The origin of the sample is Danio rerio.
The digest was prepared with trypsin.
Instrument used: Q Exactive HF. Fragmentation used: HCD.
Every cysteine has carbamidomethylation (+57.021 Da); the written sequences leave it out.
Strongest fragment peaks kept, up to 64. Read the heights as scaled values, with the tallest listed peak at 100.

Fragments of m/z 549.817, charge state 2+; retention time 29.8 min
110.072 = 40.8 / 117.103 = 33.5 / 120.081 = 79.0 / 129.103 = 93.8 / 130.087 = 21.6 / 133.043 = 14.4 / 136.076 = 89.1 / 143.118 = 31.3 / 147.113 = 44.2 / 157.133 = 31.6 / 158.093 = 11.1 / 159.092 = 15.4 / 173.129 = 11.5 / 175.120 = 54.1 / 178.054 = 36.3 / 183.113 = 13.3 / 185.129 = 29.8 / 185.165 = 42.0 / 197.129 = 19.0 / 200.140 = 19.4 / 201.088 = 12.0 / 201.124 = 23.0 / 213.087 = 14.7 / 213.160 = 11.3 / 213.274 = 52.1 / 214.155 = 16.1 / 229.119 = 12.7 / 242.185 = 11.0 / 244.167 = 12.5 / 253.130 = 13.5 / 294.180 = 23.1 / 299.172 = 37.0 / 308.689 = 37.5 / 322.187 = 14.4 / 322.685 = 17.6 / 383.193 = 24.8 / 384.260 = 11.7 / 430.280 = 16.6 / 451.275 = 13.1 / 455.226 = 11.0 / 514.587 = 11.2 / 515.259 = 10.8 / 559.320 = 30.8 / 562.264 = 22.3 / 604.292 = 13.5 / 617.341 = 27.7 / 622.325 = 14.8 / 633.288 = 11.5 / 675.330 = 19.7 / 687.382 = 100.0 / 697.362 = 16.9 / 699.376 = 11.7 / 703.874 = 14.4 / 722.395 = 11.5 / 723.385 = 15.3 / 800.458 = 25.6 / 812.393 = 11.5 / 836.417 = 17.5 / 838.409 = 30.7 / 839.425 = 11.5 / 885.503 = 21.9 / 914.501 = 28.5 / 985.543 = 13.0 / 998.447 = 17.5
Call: LANIQEAALR
Reliability: 99%
Modifications: none
Theoretical neutral mass: 1097.6193 Da
Cleavages seen: 7 of 9
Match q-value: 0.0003
Source protein: Arginine--tRNA ligase, cytoplasmic (rars1, Q7ZVF4)
Residues: 548-557
Precursor neutral mass: 1097.619 Da
Fragment assignments: y1 (175.120) | y4 (430.280) | y5 (559.320) | y6 (687.382) | y7 (800.458) | y8 (914.501) | y9 (985.543) | b2 (185.129) | b3 (299.172) | y1-NH3 (158.093) | b7-H2O (722.395) | a2 (157.133)